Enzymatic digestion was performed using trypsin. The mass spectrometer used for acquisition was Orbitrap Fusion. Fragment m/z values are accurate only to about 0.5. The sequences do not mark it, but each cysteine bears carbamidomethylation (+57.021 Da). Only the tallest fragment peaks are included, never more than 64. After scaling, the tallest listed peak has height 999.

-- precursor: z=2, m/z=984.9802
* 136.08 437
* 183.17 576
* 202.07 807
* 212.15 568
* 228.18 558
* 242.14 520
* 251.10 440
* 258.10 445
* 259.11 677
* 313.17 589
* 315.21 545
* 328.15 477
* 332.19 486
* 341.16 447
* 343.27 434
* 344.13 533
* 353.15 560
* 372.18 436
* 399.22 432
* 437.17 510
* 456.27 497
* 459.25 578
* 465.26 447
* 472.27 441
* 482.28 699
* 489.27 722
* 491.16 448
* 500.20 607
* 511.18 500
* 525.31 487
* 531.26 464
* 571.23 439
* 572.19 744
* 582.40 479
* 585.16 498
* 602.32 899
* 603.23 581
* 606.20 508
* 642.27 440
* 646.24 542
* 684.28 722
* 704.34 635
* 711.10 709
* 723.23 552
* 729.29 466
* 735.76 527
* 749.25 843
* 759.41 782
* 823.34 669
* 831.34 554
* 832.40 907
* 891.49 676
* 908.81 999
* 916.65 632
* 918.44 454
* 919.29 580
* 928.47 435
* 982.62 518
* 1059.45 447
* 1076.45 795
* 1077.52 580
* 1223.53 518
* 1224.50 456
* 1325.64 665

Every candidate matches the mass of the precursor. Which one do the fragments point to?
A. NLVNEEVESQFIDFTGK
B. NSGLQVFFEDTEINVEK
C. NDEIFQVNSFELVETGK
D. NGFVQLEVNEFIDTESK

B
Matched b and y ion counts: 1 for A, 10 for B, 3 for C and 0 for D.

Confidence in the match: 99%
Peak identities: 832.40 = y7, 602.32 = y5, 202.07 = b2, 1076.45 = y9, 489.27 = y4, 259.11 = b3, 500.20 = b5, 1077.52 = y9+i, 1223.53 = y10, 729.29 = b7-NH3, 1224.50 = y10+i, 372.18 = b4